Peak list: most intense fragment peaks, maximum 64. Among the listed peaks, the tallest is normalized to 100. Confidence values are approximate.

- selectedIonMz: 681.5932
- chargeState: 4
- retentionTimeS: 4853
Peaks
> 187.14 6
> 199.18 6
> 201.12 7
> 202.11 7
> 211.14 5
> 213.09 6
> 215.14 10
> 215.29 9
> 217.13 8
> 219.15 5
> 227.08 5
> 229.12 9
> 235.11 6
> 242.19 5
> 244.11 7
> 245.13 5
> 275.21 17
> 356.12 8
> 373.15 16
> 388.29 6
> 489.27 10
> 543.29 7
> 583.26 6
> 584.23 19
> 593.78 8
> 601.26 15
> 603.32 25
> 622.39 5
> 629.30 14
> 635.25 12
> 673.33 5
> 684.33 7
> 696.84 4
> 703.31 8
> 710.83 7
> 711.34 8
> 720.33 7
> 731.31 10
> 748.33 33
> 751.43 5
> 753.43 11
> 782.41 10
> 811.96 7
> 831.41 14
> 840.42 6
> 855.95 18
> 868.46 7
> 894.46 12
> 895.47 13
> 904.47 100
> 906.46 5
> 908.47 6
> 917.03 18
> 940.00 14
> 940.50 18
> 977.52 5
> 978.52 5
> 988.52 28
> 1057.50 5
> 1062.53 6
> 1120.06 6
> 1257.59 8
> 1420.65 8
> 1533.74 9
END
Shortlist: {"WGEIDFPAPFGRPEFPEEAYIKK": "very high"}
Molecular formula: C131H183N29O35 | Theoretical neutral mass: 2722.3431 Da | Backbone bonds with an ion: 13 of 22 | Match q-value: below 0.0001 | From protein: ATP-citrate synthase (Esi_0175_0014, D7FN48) | Location: 240-262 | Species: Ectocarpus siliculosus | Neutral mass: 2722.344 Da | Order not shown by the fragments: W1-G2, I4-D5, G11-F15, P16-E17, A19-Y20
What each peak is:
y(2)	275.21
y(3)	388.29
y(5)	622.39
y(6)	751.43
y(8)	977.52
y(8)^2	489.27
y(13)^2	782.41
y(14)^2	855.95
y(15)^2	904.47
y(15)^3	603.32
y(16)^2	940.00
y(17)^2	988.52
b(2)	244.11
b(3)	373.15
b(5)	601.26
b(6)	748.33
y(15)-H2O^2	895.47
b(5)-H2O	583.26
a(6)	720.33
int(ID-CO)	201.12
int(FP-CO)	217.13
int(ID)	229.12
int(AY)	235.11
int(IK)	242.19
int(FP)	245.13
y(16)^2+i	940.50
y(8)+i	978.52

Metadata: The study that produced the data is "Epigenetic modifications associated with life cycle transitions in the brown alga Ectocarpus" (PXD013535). The sample is from Ectocarpus siliculosus. Sample conditions: strain: Ec32; material: histones from isolated nuclei; extract: acid-extracted histones, SDS-PAGE gel band, protease digest. Proteins were cut into peptides with trypsin. Which instrument and fragmentation? Q Exactive HF-X and HCD.